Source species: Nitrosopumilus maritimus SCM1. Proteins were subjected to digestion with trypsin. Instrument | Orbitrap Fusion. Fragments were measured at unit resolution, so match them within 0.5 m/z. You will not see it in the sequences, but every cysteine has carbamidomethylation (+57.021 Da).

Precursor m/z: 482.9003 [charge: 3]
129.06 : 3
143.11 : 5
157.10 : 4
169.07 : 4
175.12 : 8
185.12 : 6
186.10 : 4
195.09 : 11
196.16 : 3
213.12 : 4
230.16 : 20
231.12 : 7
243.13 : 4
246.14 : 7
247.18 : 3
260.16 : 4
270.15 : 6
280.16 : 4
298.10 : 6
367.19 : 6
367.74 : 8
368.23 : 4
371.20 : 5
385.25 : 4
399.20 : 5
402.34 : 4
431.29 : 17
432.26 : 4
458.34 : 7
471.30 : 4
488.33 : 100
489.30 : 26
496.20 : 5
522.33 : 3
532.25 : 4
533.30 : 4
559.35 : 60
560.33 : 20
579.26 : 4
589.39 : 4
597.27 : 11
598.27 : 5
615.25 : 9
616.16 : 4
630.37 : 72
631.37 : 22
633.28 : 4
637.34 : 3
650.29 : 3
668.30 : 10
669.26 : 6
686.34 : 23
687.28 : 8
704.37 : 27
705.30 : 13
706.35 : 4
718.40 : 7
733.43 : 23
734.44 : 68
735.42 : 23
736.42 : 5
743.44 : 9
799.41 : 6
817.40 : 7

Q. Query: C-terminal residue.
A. Arginine, R.

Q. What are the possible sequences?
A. {"EGETDTAIAAGGQAR": "almost certain, 99%"}

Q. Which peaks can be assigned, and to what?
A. 157.10 (y1-H2O), 169.07 (b2-H2O), 175.12 (y1), 246.14 (y2), 298.10 (b3-H2O), 431.29 (y4), 432.26 (y4 iso1), 458.34 (y10^2), 488.33 (y5), 489.30 (y5 iso1), 532.25 (b5), 559.35 (y6), 560.33 (y6 iso1), 615.25 (b6-H2O), 616.16 (b6-H2O iso1), 630.37 (y7), 631.37 (y7 iso1), 633.28 (b6), 686.34 (b7-H2O), 687.28 (b7-H2O iso1), 704.37 (b7), 705.30 (b7 iso1), 743.44 (y8), 799.41 (b8-H2O), 817.40 (b8)

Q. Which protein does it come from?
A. Elongation factor 1-alpha (tuf, A9A3J8), residues 120 to 134.

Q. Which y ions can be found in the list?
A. y1, y2, y4, y5, y6, y7, y8 and y10.

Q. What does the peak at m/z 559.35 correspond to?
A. m/z 559.35 is labelled y6, which refers to the last 6 residues (AGGQAR), charge 1+.

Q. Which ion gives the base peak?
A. The peak at m/z 488.33 comes from y5, that is, the last 5 residues (GGQAR), charge 1+.